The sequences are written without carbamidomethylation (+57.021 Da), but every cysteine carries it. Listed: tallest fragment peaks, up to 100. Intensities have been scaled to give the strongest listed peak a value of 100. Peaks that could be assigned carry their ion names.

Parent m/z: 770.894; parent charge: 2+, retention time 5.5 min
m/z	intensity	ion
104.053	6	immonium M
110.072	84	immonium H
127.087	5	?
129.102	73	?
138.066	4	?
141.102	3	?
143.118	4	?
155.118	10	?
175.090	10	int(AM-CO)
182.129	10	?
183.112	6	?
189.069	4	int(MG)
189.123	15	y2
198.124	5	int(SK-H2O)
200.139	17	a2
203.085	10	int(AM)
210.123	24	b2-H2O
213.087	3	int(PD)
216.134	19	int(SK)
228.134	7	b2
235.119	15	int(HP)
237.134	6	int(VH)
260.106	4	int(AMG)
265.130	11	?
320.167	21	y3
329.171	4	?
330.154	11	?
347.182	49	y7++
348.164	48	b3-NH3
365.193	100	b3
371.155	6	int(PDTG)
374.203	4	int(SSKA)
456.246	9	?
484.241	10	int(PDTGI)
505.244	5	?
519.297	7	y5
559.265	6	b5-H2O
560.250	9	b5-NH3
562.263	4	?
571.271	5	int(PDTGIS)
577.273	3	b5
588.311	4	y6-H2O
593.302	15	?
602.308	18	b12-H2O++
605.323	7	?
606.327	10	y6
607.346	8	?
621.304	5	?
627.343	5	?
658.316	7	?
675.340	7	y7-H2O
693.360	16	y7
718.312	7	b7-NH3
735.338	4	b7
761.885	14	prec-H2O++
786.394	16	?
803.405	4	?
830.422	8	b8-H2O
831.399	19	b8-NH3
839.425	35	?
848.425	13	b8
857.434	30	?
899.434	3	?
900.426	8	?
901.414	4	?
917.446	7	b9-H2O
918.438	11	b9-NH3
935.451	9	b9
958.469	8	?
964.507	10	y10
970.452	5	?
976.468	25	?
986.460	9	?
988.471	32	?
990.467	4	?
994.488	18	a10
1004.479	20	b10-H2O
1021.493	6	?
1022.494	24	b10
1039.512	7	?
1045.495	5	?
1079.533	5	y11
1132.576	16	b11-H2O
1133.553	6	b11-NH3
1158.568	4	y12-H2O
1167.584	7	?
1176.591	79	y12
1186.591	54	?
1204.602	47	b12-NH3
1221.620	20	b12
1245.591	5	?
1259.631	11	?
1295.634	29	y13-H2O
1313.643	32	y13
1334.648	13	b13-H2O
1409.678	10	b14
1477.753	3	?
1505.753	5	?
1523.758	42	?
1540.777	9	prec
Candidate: QVHPDTGISSKAMGI - firm
Formula: C65H109N19O22S | Calculated monoisotopic mass: 1539.7715 Da | Backbone bonds with an ion: 11 of 14 | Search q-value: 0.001 | Measured neutral mass: 1539.773 Da | Order taken from the database: Q1-V2, T6-G7, K11-A12

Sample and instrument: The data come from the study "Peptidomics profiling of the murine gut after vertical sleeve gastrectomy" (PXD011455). Material from Mus musculus was analysed. Sample details: extract: 80% acetonitrile supernatant, HLB solid phase extraction, reduced and alkylated peptides. The peptides under study were measured in the absence of a protease digestion step. Instrument | Q Exactive.